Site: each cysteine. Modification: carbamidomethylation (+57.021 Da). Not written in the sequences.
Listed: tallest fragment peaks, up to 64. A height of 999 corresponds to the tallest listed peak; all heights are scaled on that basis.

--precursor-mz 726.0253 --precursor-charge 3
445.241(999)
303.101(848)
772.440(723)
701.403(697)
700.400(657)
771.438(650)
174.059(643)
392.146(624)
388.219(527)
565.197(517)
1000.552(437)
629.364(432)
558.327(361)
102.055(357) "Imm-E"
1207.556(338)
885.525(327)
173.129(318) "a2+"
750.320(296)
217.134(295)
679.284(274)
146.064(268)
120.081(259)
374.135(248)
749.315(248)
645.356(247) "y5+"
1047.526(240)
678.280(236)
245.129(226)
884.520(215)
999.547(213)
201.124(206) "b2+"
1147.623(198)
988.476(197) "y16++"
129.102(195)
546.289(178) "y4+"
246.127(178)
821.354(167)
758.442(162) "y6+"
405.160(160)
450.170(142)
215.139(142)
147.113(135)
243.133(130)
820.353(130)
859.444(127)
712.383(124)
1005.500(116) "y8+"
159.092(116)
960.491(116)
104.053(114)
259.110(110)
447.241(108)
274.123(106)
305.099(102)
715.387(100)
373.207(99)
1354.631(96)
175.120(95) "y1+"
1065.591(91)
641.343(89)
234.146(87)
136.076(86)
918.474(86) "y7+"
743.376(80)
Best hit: SIEDRIQEEASCLVEELR
Estimated confidence: probable
Modifications: only the fixed ones
Elemental formula: C89H150N26O35S
Calculated monoisotopic mass: 2175.0478 Da
Error: +2.9 ppm
Share of listed intensity explained: 11%
Bonds covered: 7 of 17
Observed mass: 2175.054 Da
Residues whose order the peaks leave open: S1-I2, E3-A10, E15-L17

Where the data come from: Sample species: Mus musculus. Recorded for this sample: genotype: wild type; health: healthy. Digestion: trypsin. Spectra from Q Exactive HF-X, fragmentation method HCD.